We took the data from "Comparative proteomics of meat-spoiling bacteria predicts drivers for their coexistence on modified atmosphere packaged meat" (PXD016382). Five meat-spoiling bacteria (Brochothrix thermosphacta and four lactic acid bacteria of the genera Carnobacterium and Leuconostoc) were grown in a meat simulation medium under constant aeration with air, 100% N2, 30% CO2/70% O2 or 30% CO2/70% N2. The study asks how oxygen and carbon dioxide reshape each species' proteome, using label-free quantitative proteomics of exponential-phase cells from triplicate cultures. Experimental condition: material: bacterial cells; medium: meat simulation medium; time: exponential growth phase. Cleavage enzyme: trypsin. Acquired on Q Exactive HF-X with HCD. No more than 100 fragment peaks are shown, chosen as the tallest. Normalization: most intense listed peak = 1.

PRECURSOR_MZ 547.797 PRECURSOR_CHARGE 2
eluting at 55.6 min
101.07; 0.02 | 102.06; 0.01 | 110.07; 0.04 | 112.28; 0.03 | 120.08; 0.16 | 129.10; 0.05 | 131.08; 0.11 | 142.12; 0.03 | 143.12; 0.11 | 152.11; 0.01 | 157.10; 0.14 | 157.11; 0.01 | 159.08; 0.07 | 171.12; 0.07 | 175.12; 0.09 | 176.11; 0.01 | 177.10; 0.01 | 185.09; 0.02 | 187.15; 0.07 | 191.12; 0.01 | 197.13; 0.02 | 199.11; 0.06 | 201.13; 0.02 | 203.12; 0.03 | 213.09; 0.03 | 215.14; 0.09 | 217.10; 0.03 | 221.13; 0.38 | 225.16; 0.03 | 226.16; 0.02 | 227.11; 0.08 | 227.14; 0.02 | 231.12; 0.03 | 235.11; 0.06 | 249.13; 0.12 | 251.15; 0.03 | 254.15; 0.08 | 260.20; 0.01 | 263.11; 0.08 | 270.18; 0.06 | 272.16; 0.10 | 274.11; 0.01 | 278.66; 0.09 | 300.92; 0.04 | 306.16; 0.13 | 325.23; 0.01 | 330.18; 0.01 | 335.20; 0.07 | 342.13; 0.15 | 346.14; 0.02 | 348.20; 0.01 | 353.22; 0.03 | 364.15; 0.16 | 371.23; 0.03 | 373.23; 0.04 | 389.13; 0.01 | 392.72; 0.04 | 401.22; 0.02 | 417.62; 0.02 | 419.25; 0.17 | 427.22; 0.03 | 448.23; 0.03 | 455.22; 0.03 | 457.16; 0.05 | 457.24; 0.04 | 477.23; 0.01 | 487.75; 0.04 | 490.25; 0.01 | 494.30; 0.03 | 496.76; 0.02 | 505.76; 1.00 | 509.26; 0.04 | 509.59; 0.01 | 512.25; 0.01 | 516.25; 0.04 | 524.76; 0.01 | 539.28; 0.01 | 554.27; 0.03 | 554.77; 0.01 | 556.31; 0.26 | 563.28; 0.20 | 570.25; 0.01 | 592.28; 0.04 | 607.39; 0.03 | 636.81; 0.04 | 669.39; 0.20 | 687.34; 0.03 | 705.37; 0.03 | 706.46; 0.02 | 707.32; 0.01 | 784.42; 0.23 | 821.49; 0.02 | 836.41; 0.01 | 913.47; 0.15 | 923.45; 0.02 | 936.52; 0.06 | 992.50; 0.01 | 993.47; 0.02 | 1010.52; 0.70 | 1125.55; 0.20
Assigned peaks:
- y2+ +IK, 260.20
- y4+ +SF, 494.30
- y5+ +L, 607.39
- y6+ +V, 706.46
- y7+ +D, 821.49
- y8+ +D, 936.52
- b2+ +SA, 159.08
- b3+ +D, 274.11
- b4+ +D, 389.13
- y1-H2O+, 129.10
- a2+, 131.08
- Imm-F, 120.08
Candidate sequences:
1) SADDVLSFIK (85%)
Elemental formula: C49H79N11O17
Residues whose order the peaks leave open: S1-A2, S7-F8, I9-K10